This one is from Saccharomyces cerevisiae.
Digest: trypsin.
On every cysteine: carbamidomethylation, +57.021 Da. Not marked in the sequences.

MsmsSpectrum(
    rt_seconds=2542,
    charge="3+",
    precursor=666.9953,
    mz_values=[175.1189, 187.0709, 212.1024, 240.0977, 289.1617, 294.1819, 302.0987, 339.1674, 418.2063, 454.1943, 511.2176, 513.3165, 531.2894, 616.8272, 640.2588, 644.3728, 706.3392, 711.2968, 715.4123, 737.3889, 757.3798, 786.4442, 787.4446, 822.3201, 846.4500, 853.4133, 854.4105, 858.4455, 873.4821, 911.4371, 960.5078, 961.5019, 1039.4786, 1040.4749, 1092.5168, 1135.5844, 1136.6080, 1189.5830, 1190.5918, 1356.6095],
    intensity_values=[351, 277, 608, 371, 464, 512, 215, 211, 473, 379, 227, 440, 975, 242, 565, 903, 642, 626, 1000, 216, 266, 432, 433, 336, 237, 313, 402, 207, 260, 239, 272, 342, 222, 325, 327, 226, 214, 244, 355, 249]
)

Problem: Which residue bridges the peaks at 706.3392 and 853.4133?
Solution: Here the gap is 147.0741, a match for phenylalanine (F) with its residue mass of 147.0684.

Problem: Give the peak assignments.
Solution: {"y1": 175.1189, "y2": 289.1617, "y3": 418.2063, "y4": 531.2894, "y5": 644.3728, "y6": 715.4123, "y7": 786.4442, "y8": 873.4821, "y9": 960.5078, "b6": 706.3392, "b7": 853.4133, "b9": 1039.4786, "int GE": 187.0709, "y7+i": 787.4446}

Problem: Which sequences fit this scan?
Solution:
1. KSEDFVFGESSAALLENR	99%